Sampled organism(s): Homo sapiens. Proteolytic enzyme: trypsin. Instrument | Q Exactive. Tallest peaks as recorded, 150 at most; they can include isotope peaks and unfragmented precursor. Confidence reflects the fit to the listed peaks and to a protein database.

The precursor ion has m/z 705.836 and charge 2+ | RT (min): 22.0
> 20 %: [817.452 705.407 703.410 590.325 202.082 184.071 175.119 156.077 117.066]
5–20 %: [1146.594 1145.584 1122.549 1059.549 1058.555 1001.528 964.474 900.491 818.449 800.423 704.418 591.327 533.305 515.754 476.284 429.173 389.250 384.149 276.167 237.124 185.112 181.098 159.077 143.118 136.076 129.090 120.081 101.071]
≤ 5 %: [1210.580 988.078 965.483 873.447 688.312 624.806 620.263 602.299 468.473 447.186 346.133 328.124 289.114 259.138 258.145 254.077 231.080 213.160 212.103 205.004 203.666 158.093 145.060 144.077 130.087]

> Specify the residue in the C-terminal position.
R (arginine).

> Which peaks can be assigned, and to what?
  175.119 y1
  276.167 y2
  389.250 y3
  476.284 y4
  533.305 y5
  590.325 y6
  703.410 y7
  817.452 y8
  1122.549 y11
  145.060 b1
  202.082 b2
  289.114 b3
  346.133 b4
  447.186 b5
  158.093 y1-17
  259.138 y2-17
  800.423 y8-17
  900.491 y9-64
  1058.555 y11-64
  1145.584 y12-64
  624.806 y13-18^2
  184.071 b2-18
  328.124 b4-18
  429.173 b5-18
  117.066 a1
  159.077 GT internal
  258.145 GSL internal
  591.327 y6 M+1
  704.418 y7 M+1
  818.449 y8 M+1
  1059.549 y11-64 M+1
  1146.594 y12-64 M+1

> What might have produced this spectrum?
(cam)-SGSGTM(ox)NLGGSLTR
Certainty: 90%
Other possibilities: none found